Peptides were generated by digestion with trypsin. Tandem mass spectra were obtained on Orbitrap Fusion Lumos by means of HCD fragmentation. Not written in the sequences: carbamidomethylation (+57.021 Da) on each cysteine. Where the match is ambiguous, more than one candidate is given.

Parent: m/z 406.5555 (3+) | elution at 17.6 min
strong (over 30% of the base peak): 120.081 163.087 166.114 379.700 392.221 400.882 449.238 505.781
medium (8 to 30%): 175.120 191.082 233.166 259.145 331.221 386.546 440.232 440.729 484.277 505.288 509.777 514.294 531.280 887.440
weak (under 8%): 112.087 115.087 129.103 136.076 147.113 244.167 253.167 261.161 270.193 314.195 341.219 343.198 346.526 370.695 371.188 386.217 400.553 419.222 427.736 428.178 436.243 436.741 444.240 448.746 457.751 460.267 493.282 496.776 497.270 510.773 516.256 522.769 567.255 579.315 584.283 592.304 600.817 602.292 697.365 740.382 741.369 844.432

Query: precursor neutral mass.
Mass (neutral) 1216.645 Da, computed as (m/z − 1.00728) × 3.

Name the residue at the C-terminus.
R, arginine.

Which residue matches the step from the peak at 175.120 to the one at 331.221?
Spacing 156.101 -> arginine (R), residue mass 156.101.

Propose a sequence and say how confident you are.
[Carbamyl]-FIRPQSDRR - 85% / another sequence or form - 15%

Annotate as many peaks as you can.
175.120,y1
331.221,y2
166.114,y2²⁺
379.700,y6²⁺
457.751,y7²⁺
514.294,y8²⁺
191.082,b1
460.267,b3
343.198,b5²⁺
887.440,b7
314.195,y2-NH3
516.256,y4-NH3
740.382,y6-H2O
741.369,y6-NH3
370.695,y6-H2O²⁺
371.188,y6-NH3²⁺
448.746,y7-H2O²⁺
449.238,y7-NH3²⁺
505.288,y8-H2O²⁺
505.781,y8-NH3²⁺
163.087,a1
400.553,prec-H2O³⁺
400.882,prec-NH3³⁺
270.193,int(IR)
428.178,int(PQSD)
584.283,int(PQSDR)
112.087,imm. R-NH3
120.081,imm. F

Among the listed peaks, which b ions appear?
b1, b3, b5 and b7.